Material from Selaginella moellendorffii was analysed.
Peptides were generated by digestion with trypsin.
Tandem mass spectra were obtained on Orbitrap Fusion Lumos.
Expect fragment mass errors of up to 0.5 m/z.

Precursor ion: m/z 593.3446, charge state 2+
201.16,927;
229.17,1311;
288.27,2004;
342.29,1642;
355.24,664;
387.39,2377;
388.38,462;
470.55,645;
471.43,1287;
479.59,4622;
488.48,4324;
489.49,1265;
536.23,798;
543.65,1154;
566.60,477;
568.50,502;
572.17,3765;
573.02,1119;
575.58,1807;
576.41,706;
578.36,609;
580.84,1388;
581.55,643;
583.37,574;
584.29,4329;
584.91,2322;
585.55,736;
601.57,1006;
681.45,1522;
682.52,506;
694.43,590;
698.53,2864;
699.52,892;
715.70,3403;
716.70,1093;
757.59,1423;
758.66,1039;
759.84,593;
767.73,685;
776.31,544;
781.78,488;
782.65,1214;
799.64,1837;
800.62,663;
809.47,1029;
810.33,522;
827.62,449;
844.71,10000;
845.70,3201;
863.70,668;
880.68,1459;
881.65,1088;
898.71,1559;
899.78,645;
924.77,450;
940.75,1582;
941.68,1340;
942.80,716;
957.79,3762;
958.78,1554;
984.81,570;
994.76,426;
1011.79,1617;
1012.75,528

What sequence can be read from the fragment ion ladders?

The precursor at m/z 593.3446 with charge 2+ has a neutral mass of 1184.675 Da.

y-ion series, C-terminus onward, starting at 19.018 (water plus a proton):
y2 288.27: +269.25 = a gap that fits L/I + R (order open)
y3 387.39: +99.12 = V
y4 488.48: +101.09 = T
y5 601.57: +113.09 = L/I
y6 715.70: +114.13 = N
y7 844.71: +129.01 = E
y8 957.79: +113.08 = L/I
From the last y ion to the whole peptide (MH+): 227.89 = a gap that fits D + L/I, or E + V, or M + P, or N + N (order open)

b fragments, read from the N-terminus, starting with one proton (1.007):
b2 229.17: +228.16 = a gap that fits D + L/I, or E + V, or M + P, or N + N (order open)
b3 342.29: +113.12 = L/I
b4 471.43: +129.14 = E
b5 585.55: +114.12 = N
b6 698.53: +112.98 = L/I
b7 799.64: +101.11 = T
b8 898.71: +99.07 = V
b9 1011.79: +113.08 = L/I
Taking water and the last b ion from MH+ leaves 155.88 = R

Combined: [228.16]LENLTVLR. These steps give only the mass of each gap. L = Leu or Ile.

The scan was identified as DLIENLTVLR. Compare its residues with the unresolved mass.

DL weighs 228.111, for the gap of 228.16.
The whole peptide comes to 1184.676 Da, against 1184.675 measured.

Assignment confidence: 0.99
What each peak is: 288.27 [y2+], 387.39 [y3+], 488.48 [y4+], 601.57 [y5+], 715.70 [y6+], 844.71 [y7+], 957.79 [y8+], 479.59 [y8++], 536.23 [y9++], 229.17 [b2+], 342.29 [b3+], 471.43 [b4+], 585.55 [b5+], 698.53 [b6+], 799.64 [b7+], 898.71 [b8+], 1011.79 [b9+], 827.62 [y7-NH3+], 940.75 [y8-NH3+], 568.50 [b5-NH3+], 681.45 [b6-NH3+], 782.65 [b7-NH3+], 880.68 [b8-H2O+], 994.76 [b9-NH3+], 201.16 [a2+], 584.29 [parent-H2O++], 388.38 [y3+ isotope], 489.49 [y4+ isotope], 682.52 [b6-NH3+ isotope], 699.52 [b6+ isotope], 716.70 [y6+ isotope], 800.62 [b7+ isotope], 845.70 [y7+ isotope], 899.78 [b8+ isotope], 958.78 [y8+ isotope], 1012.75 [b9+ isotope]